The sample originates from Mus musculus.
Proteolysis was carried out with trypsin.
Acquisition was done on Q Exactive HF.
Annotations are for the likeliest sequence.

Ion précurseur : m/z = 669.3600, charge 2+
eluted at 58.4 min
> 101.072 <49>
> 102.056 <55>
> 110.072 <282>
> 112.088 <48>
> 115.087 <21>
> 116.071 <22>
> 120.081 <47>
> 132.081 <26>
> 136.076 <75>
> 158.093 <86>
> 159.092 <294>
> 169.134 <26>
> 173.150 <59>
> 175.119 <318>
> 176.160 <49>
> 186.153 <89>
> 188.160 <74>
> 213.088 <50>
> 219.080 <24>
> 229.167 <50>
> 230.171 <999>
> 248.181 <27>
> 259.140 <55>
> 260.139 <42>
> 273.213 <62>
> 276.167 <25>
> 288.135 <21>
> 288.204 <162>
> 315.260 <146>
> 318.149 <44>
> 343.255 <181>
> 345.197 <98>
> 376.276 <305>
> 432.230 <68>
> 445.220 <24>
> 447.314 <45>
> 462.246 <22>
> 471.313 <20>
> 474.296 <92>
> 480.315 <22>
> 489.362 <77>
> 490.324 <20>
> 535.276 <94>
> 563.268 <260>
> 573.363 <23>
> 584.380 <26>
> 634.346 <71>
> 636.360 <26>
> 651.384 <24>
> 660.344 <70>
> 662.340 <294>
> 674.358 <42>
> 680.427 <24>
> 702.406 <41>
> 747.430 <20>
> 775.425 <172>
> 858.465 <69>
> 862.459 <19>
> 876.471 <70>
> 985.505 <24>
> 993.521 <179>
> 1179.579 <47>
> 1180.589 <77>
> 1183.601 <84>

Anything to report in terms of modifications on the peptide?
Yes - a TMT 6/10/11-plex tag on the N-terminus.

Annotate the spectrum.
175.119 (y1), 276.167 (y2), 462.246 (y3), 993.521 (y8), 345.197 (b1), 432.230 (b2), 563.268 (b3), 662.340 (b4), 775.425 (b5), 876.471 (b6), 158.093 (y1-NH3), 259.140 (y2-NH3), 445.220 (y3-NH3), 858.465 (b6-H2O), 535.276 (a3), 634.346 (a4), 747.430 (a5), 318.149 (int. SMV), 112.088 (immonium R-NH3), 159.092 (immonium W), 230.171 (intact tag)

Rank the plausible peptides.
(tmt)-DSMVLTWTR
Reliability: 99%
Also possible: none

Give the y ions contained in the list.
y1, y2, y3 and y8.

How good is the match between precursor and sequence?
m/z calculated: 669.3579. Resulting error: +3.2 ppm.